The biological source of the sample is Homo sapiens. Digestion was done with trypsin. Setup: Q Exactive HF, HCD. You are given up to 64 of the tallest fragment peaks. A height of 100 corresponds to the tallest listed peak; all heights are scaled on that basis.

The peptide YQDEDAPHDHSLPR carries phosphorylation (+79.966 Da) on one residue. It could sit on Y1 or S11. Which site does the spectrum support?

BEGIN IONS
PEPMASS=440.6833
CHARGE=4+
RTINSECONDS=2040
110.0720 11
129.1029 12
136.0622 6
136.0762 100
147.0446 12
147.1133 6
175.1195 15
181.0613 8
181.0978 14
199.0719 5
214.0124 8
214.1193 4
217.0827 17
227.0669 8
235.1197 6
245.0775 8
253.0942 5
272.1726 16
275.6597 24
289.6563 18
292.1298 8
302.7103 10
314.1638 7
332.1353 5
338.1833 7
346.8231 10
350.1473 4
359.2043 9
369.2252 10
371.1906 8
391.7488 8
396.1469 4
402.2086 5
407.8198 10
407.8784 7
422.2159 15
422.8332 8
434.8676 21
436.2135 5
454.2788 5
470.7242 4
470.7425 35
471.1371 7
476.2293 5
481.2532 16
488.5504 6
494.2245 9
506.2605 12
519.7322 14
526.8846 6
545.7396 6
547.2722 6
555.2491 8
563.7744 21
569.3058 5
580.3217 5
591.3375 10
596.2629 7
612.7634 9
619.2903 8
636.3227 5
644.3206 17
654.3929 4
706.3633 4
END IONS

The modification must be on S11, not on Y1, to fit y8+++ at 346.8231, y8++ at 519.7322 and y10++ at 612.7634. The modification is on S11: YQDEDAPHDHS(+79.97)LPR.

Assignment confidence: 99%
Fragment matches: 110.07: imm(H), 136.08: imm(Y), 175.12: y1, 217.08: DE-CO internal, 227.07: DE-H2O internal, 235.12: PH internal, 245.08: DE internal, 253.09: HD internal, 272.17: y2, 292.13: b2, 346.82: y8+++, 350.15: PHD internal, 422.22: y7-H3PO4++, 454.28: y4-H3PO4, 470.74: y8-H3PO4++, 506.26: y9-H3PO4++, 519.73: y8++, 555.25: y9++, 563.77: y10-H3PO4++, 591.34: y5-H3PO4, 612.76: y10++, 706.36: y6-H3PO4